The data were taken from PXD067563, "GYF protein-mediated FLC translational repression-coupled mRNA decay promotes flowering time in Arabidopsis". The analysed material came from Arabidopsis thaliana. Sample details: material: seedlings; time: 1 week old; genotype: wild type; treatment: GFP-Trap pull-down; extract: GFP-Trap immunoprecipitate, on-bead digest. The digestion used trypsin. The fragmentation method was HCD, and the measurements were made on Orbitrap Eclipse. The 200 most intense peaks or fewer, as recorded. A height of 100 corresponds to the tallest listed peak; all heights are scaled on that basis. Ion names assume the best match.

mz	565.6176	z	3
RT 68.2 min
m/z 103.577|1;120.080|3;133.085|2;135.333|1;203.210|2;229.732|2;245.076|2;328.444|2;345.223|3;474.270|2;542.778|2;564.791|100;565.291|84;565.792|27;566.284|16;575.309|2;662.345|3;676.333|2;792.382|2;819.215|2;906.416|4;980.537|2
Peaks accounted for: 120.080 Imm-F | 245.076 DE internal | 345.223 y3 | 474.270 y4 | 575.309 y5 | 662.345 y6 | 676.333 b5 | 906.416 y8
Peptide: IWTQFLDESTEGLR
ID confidence: 0.90
Chemical formula: C76H115N19O25
Calculated monoisotopic mass: 1693.8312 Da
Precursor mass error: -0.1 ppm
Explained intensity: 8%
Backbone bonds with an ion: 6 of 13
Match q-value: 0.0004
Precursor neutral mass: 1693.831 Da